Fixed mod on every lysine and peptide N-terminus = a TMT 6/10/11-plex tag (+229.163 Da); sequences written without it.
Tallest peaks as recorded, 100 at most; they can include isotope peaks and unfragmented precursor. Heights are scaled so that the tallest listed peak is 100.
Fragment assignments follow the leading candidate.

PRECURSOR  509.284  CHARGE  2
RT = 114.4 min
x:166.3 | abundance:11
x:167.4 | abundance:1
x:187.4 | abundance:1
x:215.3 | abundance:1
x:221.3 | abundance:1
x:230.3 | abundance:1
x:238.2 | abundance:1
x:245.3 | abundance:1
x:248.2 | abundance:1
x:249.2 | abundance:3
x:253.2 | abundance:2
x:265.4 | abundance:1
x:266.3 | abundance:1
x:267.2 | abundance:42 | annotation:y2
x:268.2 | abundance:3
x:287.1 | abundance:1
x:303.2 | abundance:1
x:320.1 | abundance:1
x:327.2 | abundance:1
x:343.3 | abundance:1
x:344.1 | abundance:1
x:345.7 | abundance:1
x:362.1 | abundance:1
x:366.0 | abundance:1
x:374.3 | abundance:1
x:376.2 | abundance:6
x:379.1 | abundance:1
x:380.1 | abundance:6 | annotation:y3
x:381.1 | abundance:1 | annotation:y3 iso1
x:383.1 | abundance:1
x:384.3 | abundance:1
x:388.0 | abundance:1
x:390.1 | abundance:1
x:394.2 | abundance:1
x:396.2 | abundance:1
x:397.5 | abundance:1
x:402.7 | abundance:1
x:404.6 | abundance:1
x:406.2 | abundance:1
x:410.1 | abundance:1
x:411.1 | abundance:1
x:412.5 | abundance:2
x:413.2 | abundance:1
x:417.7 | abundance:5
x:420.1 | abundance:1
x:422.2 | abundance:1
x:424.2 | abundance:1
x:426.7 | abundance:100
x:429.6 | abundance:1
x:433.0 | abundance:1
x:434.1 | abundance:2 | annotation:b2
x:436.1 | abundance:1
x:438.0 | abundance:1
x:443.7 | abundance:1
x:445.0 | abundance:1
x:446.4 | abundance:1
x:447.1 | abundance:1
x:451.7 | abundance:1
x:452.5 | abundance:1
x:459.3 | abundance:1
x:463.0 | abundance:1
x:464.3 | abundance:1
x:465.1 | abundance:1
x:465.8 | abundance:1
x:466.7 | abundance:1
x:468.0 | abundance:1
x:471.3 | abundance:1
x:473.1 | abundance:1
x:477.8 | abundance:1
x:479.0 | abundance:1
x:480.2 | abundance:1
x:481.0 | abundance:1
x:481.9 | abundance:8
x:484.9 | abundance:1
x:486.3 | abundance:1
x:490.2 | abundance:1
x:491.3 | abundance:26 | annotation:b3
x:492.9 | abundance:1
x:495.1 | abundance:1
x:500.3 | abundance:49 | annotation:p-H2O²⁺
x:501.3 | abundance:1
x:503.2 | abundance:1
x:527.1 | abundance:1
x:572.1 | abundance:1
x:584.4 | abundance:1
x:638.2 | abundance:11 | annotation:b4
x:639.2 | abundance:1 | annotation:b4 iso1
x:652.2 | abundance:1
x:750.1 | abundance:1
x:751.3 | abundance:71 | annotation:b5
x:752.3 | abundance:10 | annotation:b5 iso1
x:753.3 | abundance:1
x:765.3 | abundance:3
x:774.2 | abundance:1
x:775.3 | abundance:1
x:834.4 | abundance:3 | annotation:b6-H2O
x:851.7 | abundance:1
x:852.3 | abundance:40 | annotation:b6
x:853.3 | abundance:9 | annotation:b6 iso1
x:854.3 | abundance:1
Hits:
1. GFGFITF - 99%
Share of listed intensity explained: 59%; Backbone bonds with an ion: 5 of 6; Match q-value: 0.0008; Peptide ends: one end was not made by the enzyme; Residues whose order the peaks leave open: G1-F2

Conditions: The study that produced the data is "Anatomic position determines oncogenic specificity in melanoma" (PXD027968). Sample: Homo sapiens. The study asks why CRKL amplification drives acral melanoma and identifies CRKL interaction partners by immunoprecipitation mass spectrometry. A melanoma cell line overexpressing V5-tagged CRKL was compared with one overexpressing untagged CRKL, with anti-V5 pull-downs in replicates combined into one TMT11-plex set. The sample: strain: WM3918; material: melanoma cells; genotype: CRKL overexpression; extract: anti-V5 immunoprecipitation; multiplexed groups: V5-tagged CRKL bait (6 replicates) and untagged CRKL control (5 replicates). The peptides come from proteins digested with trypsin. Fragmentation was carried out by CID, with Orbitrap Fusion Lumos as the instrument. The fragment scans are low resolution (about ±0.5 m/z).